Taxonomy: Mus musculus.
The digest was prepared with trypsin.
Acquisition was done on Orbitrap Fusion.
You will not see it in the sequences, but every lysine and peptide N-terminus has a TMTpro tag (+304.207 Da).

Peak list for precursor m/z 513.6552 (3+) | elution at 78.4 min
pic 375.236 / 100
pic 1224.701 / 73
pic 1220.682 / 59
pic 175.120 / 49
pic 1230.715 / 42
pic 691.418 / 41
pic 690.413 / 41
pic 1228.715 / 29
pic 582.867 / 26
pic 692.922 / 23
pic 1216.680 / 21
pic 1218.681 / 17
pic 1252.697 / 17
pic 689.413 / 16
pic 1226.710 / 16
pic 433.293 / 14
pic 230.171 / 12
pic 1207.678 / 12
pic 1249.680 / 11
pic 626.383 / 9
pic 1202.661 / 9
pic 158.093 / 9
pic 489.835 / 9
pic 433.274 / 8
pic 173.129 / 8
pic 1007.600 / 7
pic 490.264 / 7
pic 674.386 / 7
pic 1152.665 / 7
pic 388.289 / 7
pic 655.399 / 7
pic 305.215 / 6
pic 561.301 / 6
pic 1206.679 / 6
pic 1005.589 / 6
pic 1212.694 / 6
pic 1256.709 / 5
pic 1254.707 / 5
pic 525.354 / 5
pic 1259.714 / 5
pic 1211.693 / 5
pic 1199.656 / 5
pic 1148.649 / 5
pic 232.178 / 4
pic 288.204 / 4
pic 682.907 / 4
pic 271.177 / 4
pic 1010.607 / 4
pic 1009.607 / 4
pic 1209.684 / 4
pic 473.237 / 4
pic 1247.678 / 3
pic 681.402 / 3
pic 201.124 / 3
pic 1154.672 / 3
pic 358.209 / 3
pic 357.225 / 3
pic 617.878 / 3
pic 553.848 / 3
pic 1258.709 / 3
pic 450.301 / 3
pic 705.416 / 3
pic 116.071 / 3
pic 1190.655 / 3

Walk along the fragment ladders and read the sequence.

The precursor appears at m/z 513.6552 with charge 3+; its neutral mass is 1537.944 Da.

Series: y; read from: C-terminus; start: water plus a proton (19.018):
y1 175.120: +156.102 = R
y2 288.204: +113.084 = L/I
y3 375.236: +87.032 = S
y4 490.264: +115.028 = D
y5 561.301: +71.037 = A
y6 674.386: +113.085 = L/I
Intact peptide (MH+) less the final y ion: 864.57 = a gap that may be K(+304.21) + Q, after taking off the terminal +304.21 (this step gives no order)

Sequence with mass gaps: [864.57]LADSLR. Any L could be I.

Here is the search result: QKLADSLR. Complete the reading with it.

864.57 Da is [TMTpro]-QK[TMTpro], whose residues add up to 864.568.
Whole peptide: calculated 1537.944 Da, measured 1537.944.

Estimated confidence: 99%
Peak labels:
  175.120 y1
  288.204 y2
  375.236 y3
  490.264 y4
  561.301 y5
  674.386 y6
  553.848 y7(2+)
  433.274 b1
  433.293 b2(2+)
  489.835 b3(2+)
  525.354 b4(2+)
  582.867 b5(2+)
  626.383 b6(2+)
  158.093 y1-NH3
  271.177 y2-NH3
  357.225 y3-H2O
  358.209 y3-NH3
  473.237 y4-NH3
  305.215 tag ion